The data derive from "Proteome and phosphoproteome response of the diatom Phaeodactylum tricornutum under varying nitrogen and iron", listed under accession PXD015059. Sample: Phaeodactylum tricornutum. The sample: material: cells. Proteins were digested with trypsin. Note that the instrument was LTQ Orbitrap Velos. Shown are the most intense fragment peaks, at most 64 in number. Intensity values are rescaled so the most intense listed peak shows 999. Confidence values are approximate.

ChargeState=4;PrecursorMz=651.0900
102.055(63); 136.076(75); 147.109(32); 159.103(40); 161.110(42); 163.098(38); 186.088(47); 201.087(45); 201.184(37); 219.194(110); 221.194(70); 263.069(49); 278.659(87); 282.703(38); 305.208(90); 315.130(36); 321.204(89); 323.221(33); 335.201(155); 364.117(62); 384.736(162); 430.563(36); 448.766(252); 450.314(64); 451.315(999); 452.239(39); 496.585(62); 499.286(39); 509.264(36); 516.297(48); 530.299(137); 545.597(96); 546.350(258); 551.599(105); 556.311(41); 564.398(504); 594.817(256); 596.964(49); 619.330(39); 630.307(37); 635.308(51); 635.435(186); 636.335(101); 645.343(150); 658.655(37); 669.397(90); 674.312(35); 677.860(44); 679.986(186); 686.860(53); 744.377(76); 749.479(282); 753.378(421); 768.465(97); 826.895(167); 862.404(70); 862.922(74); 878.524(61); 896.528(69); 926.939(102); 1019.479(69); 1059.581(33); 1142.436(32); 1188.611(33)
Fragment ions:
y1 +K[iTRAQ8plex]	451.315
y2 +I	564.398
y2²⁺	282.703
y3 +A	635.435
y4 +N	749.479
y5 +E	878.524
b2 +[iTRAQ8plex]-GH	499.286
b3 +G	556.311
b3²⁺	278.659
b4 +I	669.397
b4²⁺	335.201
b5 +V	768.465
b5²⁺	384.736
b6 +Q	896.528
b6²⁺	448.766
b7 +Y	1059.581
b7²⁺	530.299
b8 +E	1188.611
b8²⁺	594.817
b9²⁺ +T	645.343
b11²⁺ +TD	753.378
b12²⁺ +M[Oxidation]	826.895
b13²⁺ +A	862.404
b14²⁺ +E	926.939
b16²⁺ +NA	1019.479
b9-H2O²⁺	636.335
b10-H2O²⁺	686.860
b11-H2O²⁺	744.377
int. NA	186.088
int. AE	201.087
int. DM[Oxidation]	263.069
int. AEN	315.130
int. TDM[Oxidation]	364.117
imm(E)	102.055
imm(Y)	136.076
Putative peptide: [iTRAQ8plex]-GHGIVQYETTDM[Oxidation]AENAIK[iTRAQ8plex] (99%)
Modified residues: an iTRAQ 8-plex tag on the N-terminus, oxidation on M12 and an iTRAQ 8-plex tag on K18
Error: -2.2 ppm
Matched intensity: 73%
Cleavages seen: 15 of 17
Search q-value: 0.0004
From protein: RRM domain-containing protein (PTTT1_LOCUS54879, A0A8J9TH01)
Organism: Phaeodactylum tricornutum
Measured neutral mass: 2600.331 Da
Residues whose order the peaks leave open: G1-H2, T10-D11